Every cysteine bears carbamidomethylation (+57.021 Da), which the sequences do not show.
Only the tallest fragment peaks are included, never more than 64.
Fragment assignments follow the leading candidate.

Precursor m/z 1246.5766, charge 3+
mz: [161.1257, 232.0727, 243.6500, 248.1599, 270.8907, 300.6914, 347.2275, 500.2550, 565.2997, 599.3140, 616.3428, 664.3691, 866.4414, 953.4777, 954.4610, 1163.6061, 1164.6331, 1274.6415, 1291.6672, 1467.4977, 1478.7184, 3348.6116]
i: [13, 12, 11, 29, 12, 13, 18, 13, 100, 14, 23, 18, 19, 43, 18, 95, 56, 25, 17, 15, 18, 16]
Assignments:
248.1599 → y2
347.2275 → y3
565.2997 → y5
664.3691 → y6
866.4414 → y8
953.4777 → y9
1163.6061 → y11
1291.6672 → y12
616.3428 → b6
1274.6415 → y12-NH3
599.3140 → b6-NH3
500.2550 → internal PLSAM
Leading candidate: GLFGQLFCDFGEEMVLTDSNGEQPLSAMVSMVTK (90%)
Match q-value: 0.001 | Organism: Cricetulus griseus | Observed mass: 3736.708 Da | Stretches of unproven order: G1-L6, F7-E22, P24-L25, A27-M28, S30-M31, T33-K34

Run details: The sample analysed here came from Cricetulus griseus. Conditions of this sample: strain: CHO cells; material: cells; extract: membrane fraction. The protease used was trypsin. The instrument in this experiment was Q Exactive HF. Note that fragments of known charge are reported as if singly charged.